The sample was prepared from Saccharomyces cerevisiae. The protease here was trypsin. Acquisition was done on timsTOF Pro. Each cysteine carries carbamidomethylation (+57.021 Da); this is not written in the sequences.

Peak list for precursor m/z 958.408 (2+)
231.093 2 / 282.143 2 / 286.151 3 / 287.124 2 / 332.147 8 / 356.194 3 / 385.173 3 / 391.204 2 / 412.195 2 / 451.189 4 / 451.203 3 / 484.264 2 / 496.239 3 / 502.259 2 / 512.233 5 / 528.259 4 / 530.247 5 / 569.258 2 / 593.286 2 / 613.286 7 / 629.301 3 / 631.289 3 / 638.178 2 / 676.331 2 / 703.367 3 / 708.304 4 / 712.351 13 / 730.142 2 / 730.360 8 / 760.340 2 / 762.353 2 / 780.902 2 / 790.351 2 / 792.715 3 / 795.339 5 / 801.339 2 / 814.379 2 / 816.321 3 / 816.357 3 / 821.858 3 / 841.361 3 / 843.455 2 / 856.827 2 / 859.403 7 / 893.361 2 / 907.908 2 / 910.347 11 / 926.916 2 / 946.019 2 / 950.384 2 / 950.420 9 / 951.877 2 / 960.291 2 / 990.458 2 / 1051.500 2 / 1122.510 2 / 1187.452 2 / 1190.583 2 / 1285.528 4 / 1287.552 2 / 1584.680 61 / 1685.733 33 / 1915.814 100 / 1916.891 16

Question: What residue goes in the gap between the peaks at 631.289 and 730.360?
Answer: The match is valine (V): gap 99.071, residue mass 99.068.

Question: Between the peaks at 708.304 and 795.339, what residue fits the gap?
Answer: Difference 87.035, in line with serine (S) (residue mass 87.032).

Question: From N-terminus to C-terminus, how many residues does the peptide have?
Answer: It contains 16 residues.

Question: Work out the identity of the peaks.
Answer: 231.093 [b2], 286.151 [y2-H2O], 332.147 [b3], 451.203 [y3], 512.233 [b5-H2O], 530.247 [b5], 613.286 [b6-H2O], 631.289 [b6], 708.304 [y5], 712.351 [b7-H2O], 730.360 [b7], 795.339 [y6], 859.403 [b8], 907.908 [y15++], 910.347 [y7], 1285.528 [y10], 1584.680 [y13], 1685.733 [y14], 1915.814 [precursor]

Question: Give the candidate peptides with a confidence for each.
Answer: TETPTTVEFDSEQM[Oxidation]ER (0.90)

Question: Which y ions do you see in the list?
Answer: y3, y5, y6, y7, y10, y13, y14 and y15.

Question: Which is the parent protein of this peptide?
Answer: Sugar utilization regulatory protein IMP2 (IMP2', P32351), residues 22 to 37.

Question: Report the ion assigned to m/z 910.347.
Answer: The ion at m/z 910.347 is y7, corresponding to the last 7 residues (DSEQMER), charge 1+.

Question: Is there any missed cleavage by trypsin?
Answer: No, none.